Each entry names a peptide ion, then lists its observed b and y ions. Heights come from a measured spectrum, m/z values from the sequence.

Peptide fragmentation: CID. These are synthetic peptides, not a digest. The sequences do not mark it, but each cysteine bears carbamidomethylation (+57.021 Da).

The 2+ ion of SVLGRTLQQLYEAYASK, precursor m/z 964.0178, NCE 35
• 305.182 → 130 [y3],
• 468.245 → 330 [y4],
• 492.285 → 100 [b9^2],
• 513.314 → 110 [b5],
• 536.769 → 20 [y9^2],
• 539.282 → 519 [y5],
• 548.827 → 160 [b10^2],
• 614.362 → 90 [b6],
• 630.359 → 130 [b11^2],
• 657.340 → 40 [y11^2],
• 668.325 → 380 [y6],
• 694.880 → 380 [b12^2],
• 707.864 → 20 [y12^2],
• 727.446 → 200 [b7],
• 730.399 → 380 [b13^2],
• 785.915 → 40 [y13^2],
• 811.930 → 90 [b14^2],
• 814.426 → 200 [y14^2],
• 831.388 → 490 [y7],
• 847.449 → 80 [b15^2],
• 855.505 → 539 [b8],
• 870.968 → 270 [y15^2],
• 890.965 → 70 [b16^2],
• 920.502 → 70 [y16^2],
• 944.472 → 240 [y8],
• 983.563 → 420 [b9],
• 1072.531 → 200 [y9],
• 1096.647 → 969 [b10],
• 1200.589 → 120 [y10],
• 1259.711 → 709 [b11],
• 1313.674 → 90 [y11],
• 1388.753 → 999 [b12],
• 1414.721 → 120 [y12],
• 1459.790 → 799 [b13],
• 1622.854 → 629 [b14],
• 1627.844 → 40 [y14],
• 1693.891 → 709 [b15],
• 1780.923 → 240 [b16]

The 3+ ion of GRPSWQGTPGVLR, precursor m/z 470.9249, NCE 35
• 271.176 → 363 [y5^2],
• 292.651 → 54 [b5^2],
• 321.700 → 54 [y6^2],
• 356.680 → 545 [b6^2],
• 385.191 → 54 [b7^2],
• 387.271 → 18 [y3],
• 414.240 → 54 [y8^2],
• 435.714 → 999 [b8^2],
• 444.293 → 91 [y4],
• 484.241 → 18 [b9^2],
• 507.280 → 73 [y9^2],
• 541.346 → 872 [y5],
• 562.286 → 18 [b11^2],
• 584.294 → 73 [b5],
• 599.322 → 36 [y11^2],
• 642.393 → 36 [y6],
• 699.415 → 200 [y7],
• 712.353 → 54 [b6],
• 870.422 → 109 [b8]

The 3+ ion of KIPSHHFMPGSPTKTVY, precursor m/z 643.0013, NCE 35
• 242.186 → 30 [b2],
• 350.698 → 20 [b6^2],
• 424.232 → 30 [b7^2],
• 475.253 → 140 [y9^2],
• 489.753 → 190 [b8^2],
• 510.292 → 20 [y4],
• 538.279 → 40 [b9^2],
• 540.773 → 40 [y10^2],
• 563.330 → 20 [b5],
• 566.790 → 30 [b10^2],
• 610.306 → 140 [b11^2],
• 611.340 → 50 [y5],
• 614.308 → 20 [y11^2],
• 682.837 → 20 [y12^2],
• 700.389 → 30 [b6],
• 708.393 → 60 [y6],
• 709.356 → 50 [b13^2],
• 751.366 → 20 [y13^2],
• 773.403 → 80 [b14^2],
• 794.882 → 10 [y14^2],
• 795.425 → 30 [y7],
• 823.927 → 30 [b15^2],
• 843.409 → 999 [y15^2],
• 847.457 → 30 [b7],
• 852.446 → 20 [y8],
• 873.461 → 150 [b16^2],
• 899.951 → 180 [y16^2],
• 949.499 → 210 [y9],
• 978.498 → 130 [b8],
• 1080.539 → 30 [y10]

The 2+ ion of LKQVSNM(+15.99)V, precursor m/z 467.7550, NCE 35
• 242.186 → 418 [b2],
• 265.122 → 714 [y2],
• 335.698 → 31 [b6^2],
• 370.245 → 184 [b3],
• 379.165 → 469 [y3],
• 409.215 → 999 [b7^2],
• 411.213 → 31 [y7^2],
• 556.345 → 398 [b5],
• 565.265 → 204 [y5],
• 670.388 → 143 [b6],
• 693.324 → 744 [y6],
• 817.424 → 194 [b7],
• 821.419 → 82 [y7]